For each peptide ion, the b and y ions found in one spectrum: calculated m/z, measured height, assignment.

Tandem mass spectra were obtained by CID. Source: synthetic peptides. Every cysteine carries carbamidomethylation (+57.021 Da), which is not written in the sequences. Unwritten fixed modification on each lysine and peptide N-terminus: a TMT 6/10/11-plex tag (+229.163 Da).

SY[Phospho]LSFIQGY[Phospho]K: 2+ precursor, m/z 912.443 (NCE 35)
(317.202,7%) "b1"
(376.276,65%) "y1"
(459.238,2%) "y5^2+"
(532.773,5%) "y6^2+"
(560.232,15%) "b2"
(576.289,3%) "y7^2+"
(619.305,19%) "y2"
(632.831,4%) "y8^2+"
(673.316,35%) "b3"
(676.327,100%) "y3"
(754.345,8%) "y9^2+"
(760.348,17%) "b4"
(804.385,6%) "y4"
(917.469,6%) "y5"
(1020.500,81%) "b6"
(1064.538,27%) "y6"
(1148.559,67%) "b7"
(1151.570,39%) "y7"
(1205.581,11%) "b8"
(1264.654,19%) "y8"
(1448.610,31%) "b9"
(1507.684,7%) "y9"

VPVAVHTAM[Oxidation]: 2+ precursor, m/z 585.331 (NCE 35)
(166.053,1%) "y1"
(237.090,5%) "y2"
(329.239,33%) "b1"
(338.138,10%) "y3"
(416.766,29%) "b6^2+"
(426.291,5%) "b2"
(467.290,100%) "b7^2+"
(475.197,26%) "y4"
(502.808,65%) "b8^2+"
(525.360,7%) "b3"
(574.265,6%) "y5"
(596.397,12%) "b4"
(645.302,4%) "y6"
(695.465,57%) "b5"
(832.524,32%) "b6"
(841.424,32%) "y8"
(933.572,5%) "b7"
(1004.609,1%) "b8"

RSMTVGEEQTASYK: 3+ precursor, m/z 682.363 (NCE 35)
(302.676,1%) "b3^2+"
(313.689,1%) "y3^2+"
(353.199,2%) "b4^2+"
(376.276,36%) "y1"
(386.271,2%) "b1"
(399.732,1%) "y5^2+"
(402.734,4%) "b5^2+"
(431.244,5%) "b6^2+"
(463.761,2%) "y6^2+"
(473.303,2%) "b2"
(495.766,32%) "b7^2+"
(528.282,2%) "y7^2+"
(539.339,50%) "y2"
(560.287,37%) "b8^2+"
(604.344,5%) "b3"
(621.314,2%) "y9^2+"
(624.316,99%) "b9^2+"
(626.371,100%) "y3"
(670.848,32%) "y10^2+"
(674.840,18%) "b10^2+"
(697.408,58%) "y4"
(705.392,3%) "b4"
(710.359,58%) "b11^2+"
(753.875,50%) "b12^2+"
(786.892,2%) "y12^2+"
(798.456,42%) "y5"
(804.460,9%) "b5"
(830.409,1%) "y13^2+"
(835.406,13%) "b13^2+"
(861.481,4%) "b6"
(926.514,16%) "y6"
(990.524,11%) "b7"
(1055.557,9%) "y7"
(1119.567,13%) "b8"
(1241.621,2%) "y9"
(1247.625,4%) "b9"

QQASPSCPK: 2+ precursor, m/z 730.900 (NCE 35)
(358.229,38%) "b1"
(376.276,27%) "y1"
(409.226,3%) "y5^2+"
(452.742,5%) "y6^2+"
(473.328,90%) "y2"
(486.287,49%) "b2"
(488.260,6%) "y7^2+"
(552.289,5%) "y8^2+"
(557.324,71%) "b3"
(633.359,17%) "y3"
(644.357,99%) "b4"
(720.391,6%) "y4"
(741.409,3%) "b5"
(817.444,100%) "y5"
(828.441,14%) "b6"
(904.476,54%) "y6"
(975.513,28%) "y7"
(988.472,35%) "b7"
(1085.525,6%) "b8"
(1103.572,26%) "y8"

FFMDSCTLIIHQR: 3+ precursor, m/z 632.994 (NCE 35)
(220.622,4%) "y3^2+"
(277.164,6%) "y4^2+"
(303.178,15%) "y2"
(333.706,7%) "y5^2+"
(377.239,4%) "b1"
(390.248,7%) "y6^2+"
(440.236,56%) "y3"
(440.772,17%) "y7^2+"
(520.787,3%) "y8^2+"
(524.307,14%) "b2"
(553.320,100%) "y4"
(564.303,34%) "y9^2+"
(621.817,5%) "y10^2+"
(655.348,16%) "b3"
(666.405,82%) "y5"
(687.337,1%) "y11^2+"
(760.871,2%) "y12^2+"
(770.374,49%) "b4"
(779.489,33%) "y6"
(797.902,24%) "b11^2+"
(857.406,23%) "b5"
(861.931,10%) "b12^2+"
(880.536,19%) "y7"
(1017.437,10%) "b6"
(1040.567,2%) "y8"
(1118.485,16%) "b7"
(1231.569,14%) "b8"
(1344.653,6%) "b9"
(1457.737,3%) "b10"

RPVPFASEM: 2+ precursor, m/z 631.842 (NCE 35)
(340.226,2%) "b4^2+"
(386.271,7%) "b1"
(413.760,9%) "b5^2+"
(449.279,12%) "b6^2+"
(483.324,7%) "b2"
(492.795,18%) "b7^2+"
(557.316,100%) "b8^2+"
(582.393,19%) "b3"
(681.291,17%) "y6"
(780.360,1%) "y7"
(826.514,6%) "b5"
(877.412,4%) "y8"
(897.551,13%) "b6"
(984.583,8%) "b7"
(1113.625,5%) "b8"

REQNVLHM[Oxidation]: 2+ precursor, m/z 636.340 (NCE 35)
(303.112,8%) "y2"
(386.271,3%) "b1"
(416.196,4%) "y3"
(428.746,3%) "b5^2+"
(485.288,12%) "b6^2+"
(515.265,5%) "y4"
(553.817,100%) "b7^2+"
(629.308,3%) "y5"
(757.366,4%) "y6"
(856.484,7%) "b5"
(886.409,1%) "y7"
(969.568,24%) "b6"
(1106.627,2%) "b7"

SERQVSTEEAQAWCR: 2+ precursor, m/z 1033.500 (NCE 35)
(317.202,4%) "b1"
(446.245,17%) "b2"
(521.229,13%) "y3"
(573.801,4%) "b8^2+"
(592.266,13%) "y4"
(602.346,21%) "b3"
(638.323,15%) "b9^2+"
(720.325,8%) "y5"
(730.405,15%) "b4"
(737.870,46%) "b11^2+"
(773.389,50%) "b12^2+"
(791.362,100%) "y6"
(810.881,100%) "y13^2+"
(829.473,17%) "b5"
(866.429,25%) "b13^2+"
(875.402,15%) "y14^2+"
(916.505,12%) "b6"
(920.404,62%) "y7"
(946.444,50%) "b14^2+"
(1017.553,17%) "b7"
(1049.447,12%) "y8"
(1146.595,52%) "b8"
(1150.495,12%) "y9"
(1237.527,31%) "y10"
(1275.638,67%) "b9"
(1336.595,23%) "y11"
(1346.675,17%) "b10"
(1464.654,25%) "y12"
(1474.734,17%) "b11"
(1545.771,17%) "b12"
(1620.755,4%) "y13"
(1731.850,8%) "b13"
(1891.881,13%) "b14"

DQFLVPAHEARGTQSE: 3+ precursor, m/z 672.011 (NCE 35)
(235.092,2%) "y2"
(345.197,6%) "b1"
(473.256,8%) "b2"
(507.734,28%) "y9^2+"
(521.220,1%) "y5"
(543.252,4%) "y10^2+"
(569.316,12%) "b8^2+"
(591.779,60%) "y11^2+"
(620.324,34%) "b3"
(633.838,17%) "b9^2+"
(641.313,12%) "y12^2+"
(677.321,3%) "y6"
(733.408,60%) "b4"
(747.407,6%) "b11^2+"
(748.358,29%) "y7"
(771.389,2%) "y14^2+"
(775.917,2%) "b12^2+"
(826.441,8%) "b13^2+"
(832.477,100%) "b5"
(835.418,5%) "y15^2+"
(877.401,26%) "y8"
(890.471,21%) "b14^2+"
(929.529,7%) "b6"
(933.987,2%) "b15^2+"
(1000.567,14%) "b7"
(1014.460,14%) "y9"
(1085.497,5%) "y10"
(1182.550,36%) "y11"
(1281.618,1%) "y12"

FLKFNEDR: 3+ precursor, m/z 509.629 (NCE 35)
(175.119,14%) "y1"
(290.146,26%) "y2"
(377.239,2%) "b1"
(424.294,8%) "b3^2+"
(490.323,2%) "b2"
(497.828,3%) "b4^2+"
(519.282,1%) "y6^2+"
(554.850,10%) "b5^2+"
(575.825,3%) "y7^2+"
(619.371,56%) "b6^2+"
(676.884,100%) "b7^2+"

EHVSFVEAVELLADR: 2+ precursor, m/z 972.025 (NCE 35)
(290.146,1%) "y2"
(359.213,1%) "b1"
(361.183,4%) "y3"
(443.753,1%) "y8^2+"
(474.267,9%) "y4"
(508.275,1%) "y9^2+"
(529.279,39%) "b7^2+"
(557.809,2%) "y10^2+"
(564.798,55%) "b8^2+"
(587.351,50%) "y5"
(595.340,44%) "b3"
(614.332,21%) "b9^2+"
(631.343,1%) "y11^2+"
(678.854,47%) "b10^2+"
(682.372,39%) "b4"
(716.394,26%) "y6"
(724.393,1%) "y13^2+"
(735.396,19%) "b11^2+"
(791.938,4%) "b12^2+"
(792.923,4%) "y14^2+"
(815.462,27%) "y7"
(827.456,12%) "b13^2+"
(829.441,45%) "b5"
(884.970,11%) "b14^2+"
(886.499,81%) "y8"
(928.509,50%) "b6"
(1015.542,55%) "y9"
(1057.552,65%) "b7"
(1114.610,57%) "y10"
(1128.589,39%) "b8"
(1227.657,36%) "b9"
(1261.679,67%) "y11"
(1348.711,100%) "y12"
(1356.700,46%) "b10"
(1469.784,20%) "b11"
(1582.868,12%) "b12"
(1584.838,1%) "y14"
(1653.905,6%) "b13"
(1768.932,64%) "b14"